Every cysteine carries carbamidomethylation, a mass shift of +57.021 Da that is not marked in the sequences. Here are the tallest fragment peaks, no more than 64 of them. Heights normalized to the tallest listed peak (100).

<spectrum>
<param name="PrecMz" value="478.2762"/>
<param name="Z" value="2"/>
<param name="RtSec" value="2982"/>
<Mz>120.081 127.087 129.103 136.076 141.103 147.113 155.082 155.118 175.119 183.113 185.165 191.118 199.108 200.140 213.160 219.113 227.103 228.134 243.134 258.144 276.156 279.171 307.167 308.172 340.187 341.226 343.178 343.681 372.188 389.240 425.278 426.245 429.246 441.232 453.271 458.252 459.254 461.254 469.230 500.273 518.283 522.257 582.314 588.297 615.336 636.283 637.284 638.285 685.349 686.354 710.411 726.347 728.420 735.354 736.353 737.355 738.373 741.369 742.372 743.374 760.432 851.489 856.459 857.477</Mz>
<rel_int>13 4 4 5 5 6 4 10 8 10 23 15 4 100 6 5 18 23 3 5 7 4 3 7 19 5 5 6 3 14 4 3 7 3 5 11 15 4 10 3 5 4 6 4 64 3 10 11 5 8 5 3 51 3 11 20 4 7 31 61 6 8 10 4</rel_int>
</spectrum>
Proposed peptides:
* NILPEIEK [firm]
PTMs: none
Formula: C43H74N10O14
Calculated monoisotopic mass: 954.5386 Da
Precursor error: -0.8 ppm
Share of listed intensity explained: 43%
Bond coverage: 6 of 7
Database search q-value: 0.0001
Observed mass: 954.538 Da
Peak annotations: 147.11 [y1 +K], 276.16 [y2 +E], 389.24 [y3 +I], 518.28 [y4 +E], 615.34 [y5 +P], 308.17 [y5++], 728.42 [y6 +L], 228.13 [b2 +NI], 129.10 [y1-H2O], 258.14 [y2-H2O], 500.27 [y4-H2O], 710.41 [y6-H2O], 200.14 [a2], 340.19 [internal LPE], 453.27 [internal ILPE], 469.23 [internal PEIE]

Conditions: Sample from Moorella thermoacetica ATCC 39073. Recorded for this sample: strain: ATCC 39073. The proteins had been digested by trypsin. Fragmentation by HCD; spectra measured on Orbitrap Fusion Lumos.